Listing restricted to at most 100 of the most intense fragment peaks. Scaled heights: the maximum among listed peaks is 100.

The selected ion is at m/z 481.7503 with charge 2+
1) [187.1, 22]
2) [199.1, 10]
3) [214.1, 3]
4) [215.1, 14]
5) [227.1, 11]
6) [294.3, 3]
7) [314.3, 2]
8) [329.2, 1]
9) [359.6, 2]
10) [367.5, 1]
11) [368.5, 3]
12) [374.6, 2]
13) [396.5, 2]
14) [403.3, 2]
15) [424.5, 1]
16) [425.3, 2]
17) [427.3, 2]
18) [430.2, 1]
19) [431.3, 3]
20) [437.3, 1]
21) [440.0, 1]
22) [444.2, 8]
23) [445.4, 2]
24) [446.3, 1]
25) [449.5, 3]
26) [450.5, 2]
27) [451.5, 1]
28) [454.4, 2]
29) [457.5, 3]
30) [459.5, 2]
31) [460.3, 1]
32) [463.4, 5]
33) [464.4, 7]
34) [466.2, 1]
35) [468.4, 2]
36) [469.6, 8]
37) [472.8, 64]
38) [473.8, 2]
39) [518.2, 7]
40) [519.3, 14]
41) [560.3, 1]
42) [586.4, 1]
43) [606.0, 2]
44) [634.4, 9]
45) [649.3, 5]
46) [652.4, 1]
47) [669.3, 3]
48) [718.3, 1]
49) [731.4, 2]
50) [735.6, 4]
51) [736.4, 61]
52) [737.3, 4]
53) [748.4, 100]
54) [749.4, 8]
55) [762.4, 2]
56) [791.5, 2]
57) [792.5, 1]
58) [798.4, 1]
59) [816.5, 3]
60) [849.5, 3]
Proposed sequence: TLNDPQFK
Reliability: secure, 99%
Other possibilities: nothing close
Mods: none
Chemical formula: C43H67N11O14
Calculated monoisotopic mass: 961.4869 Da
Precursor error: -0.9 ppm
Share of listed intensity explained: 58%
Bond coverage: 6 of 7
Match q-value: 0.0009
Neutral mass: 961.486 Da
Stretches of unproven order: P5-Q6
Peaks accounted for:
187.1 → a2
215.1 → b2
294.3 → y2
431.3 → y7²⁺
444.2 → b4
445.4 → b4 M+1
472.8 → parent-H2O²⁺
519.3 → y4
634.4 → y5
669.3 → b6
748.4 → y6
749.4 → y6 M+1
816.5 → b7

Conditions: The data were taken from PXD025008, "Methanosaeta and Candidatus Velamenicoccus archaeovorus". Sample details: run type: fraction series; organism: Methanosaeta and Candidatus Velamenicoccus archaeovorus (enrichment culture); material: cells; medium: methanogenic medium with limonene as carbon source; extract: 10 000 S pellet (10kS cells); fraction: gel slice 01. The digestion used trypsin. The peptide ions were fragmented by CID; the mass spectrometer was LTQ Orbitrap Velos. MS2 resolution: low (0.5 m/z tolerance).